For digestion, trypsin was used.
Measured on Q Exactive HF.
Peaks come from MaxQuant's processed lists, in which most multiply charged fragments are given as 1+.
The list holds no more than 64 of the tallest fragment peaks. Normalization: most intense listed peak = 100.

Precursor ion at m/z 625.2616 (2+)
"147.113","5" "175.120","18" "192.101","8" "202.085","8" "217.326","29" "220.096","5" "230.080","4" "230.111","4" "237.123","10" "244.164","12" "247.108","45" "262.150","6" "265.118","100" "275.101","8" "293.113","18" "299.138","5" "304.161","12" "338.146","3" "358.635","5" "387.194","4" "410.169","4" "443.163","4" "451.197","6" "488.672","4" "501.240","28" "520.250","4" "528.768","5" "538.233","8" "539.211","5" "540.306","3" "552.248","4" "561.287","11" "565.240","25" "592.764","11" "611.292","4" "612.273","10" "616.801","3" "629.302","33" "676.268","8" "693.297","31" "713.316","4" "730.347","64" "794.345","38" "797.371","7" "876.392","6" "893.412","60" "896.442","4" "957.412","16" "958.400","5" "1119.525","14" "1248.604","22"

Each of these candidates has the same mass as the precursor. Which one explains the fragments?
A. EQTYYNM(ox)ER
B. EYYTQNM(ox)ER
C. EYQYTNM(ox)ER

Answer: B
Matches (b and y ions) = 4 for A, 8 for B and 6 for C.

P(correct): 99%
Interpreted peaks: 175.12 = y1, 265.12 = a2, 275.10 = b2-H2O, 293.11 = b2, 304.16 = y2, 338.15 = y5-H2O²⁺, 451.20 = y3, 501.24 = y4-CH4SO, 539.21 = b4-H2O, 565.24 = y4, 629.30 = y5-CH4SO, 676.27 = y5-NH3, 693.30 = y5, 730.35 = y6-CH4SO, 794.35 = y6, 893.41 = y7-CH4SO, 957.41 = y7